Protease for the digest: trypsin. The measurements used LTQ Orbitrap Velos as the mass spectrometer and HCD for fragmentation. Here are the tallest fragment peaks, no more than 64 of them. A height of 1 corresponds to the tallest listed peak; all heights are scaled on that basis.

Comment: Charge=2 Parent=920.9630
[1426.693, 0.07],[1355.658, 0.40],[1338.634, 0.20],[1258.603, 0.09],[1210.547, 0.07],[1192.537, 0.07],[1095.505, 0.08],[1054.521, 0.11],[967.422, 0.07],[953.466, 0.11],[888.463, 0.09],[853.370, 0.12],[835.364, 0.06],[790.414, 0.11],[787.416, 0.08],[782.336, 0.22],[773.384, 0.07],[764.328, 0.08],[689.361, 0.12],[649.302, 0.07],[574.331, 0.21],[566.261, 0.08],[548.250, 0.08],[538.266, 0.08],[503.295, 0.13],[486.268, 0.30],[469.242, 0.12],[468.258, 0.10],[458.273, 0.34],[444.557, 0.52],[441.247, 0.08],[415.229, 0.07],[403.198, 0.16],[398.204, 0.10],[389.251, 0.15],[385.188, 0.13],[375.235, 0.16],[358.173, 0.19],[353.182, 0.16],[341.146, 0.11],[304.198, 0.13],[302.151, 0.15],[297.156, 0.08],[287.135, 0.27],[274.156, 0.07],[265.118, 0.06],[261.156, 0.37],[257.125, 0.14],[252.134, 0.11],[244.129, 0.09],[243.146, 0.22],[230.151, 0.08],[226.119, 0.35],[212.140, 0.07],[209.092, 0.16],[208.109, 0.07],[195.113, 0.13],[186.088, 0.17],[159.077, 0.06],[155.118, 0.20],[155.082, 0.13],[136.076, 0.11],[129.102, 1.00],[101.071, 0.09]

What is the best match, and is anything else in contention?
KTGQAPGFTYTDANKNK (0.99)

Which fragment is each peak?
129.102 (y1-H2O); 1355.658 (y12); 261.156 (y2); 226.119 (internal APG); 458.273 (a5); 486.268 (b5); 287.135 (internal TGQ); 243.146 (y2-H2O); 574.331 (y5); 1338.634 (b13); 358.173 (internal TGQA); 403.198 (internal PGFT); 302.151 (internal PGF); 389.251 (y3); 257.125 (internal GQA); 503.295 (y4); 689.361 (y6); 469.242 (b5-NH3); 790.414 (y7); 136.076 (imm(Y)); 953.466 (y8); 1054.521 (y9); 398.204 (b4-NH3); 468.258 (b5-H2O); 888.463 (b9); 244.129 (y2-NH3); 1258.603 (y11); 101.071 (imm(Q)); 566.261 (internal PGFTY); 230.151 (b2); 297.156 (internal QAP); 787.416 (b8); 212.140 (b2-H2O); 1426.693 (y13); 415.229 (b4); 773.384 (y7-NH3)

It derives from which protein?
Cytochrome c (CYCS, P00004, Equus caballus), residues 40 to 56.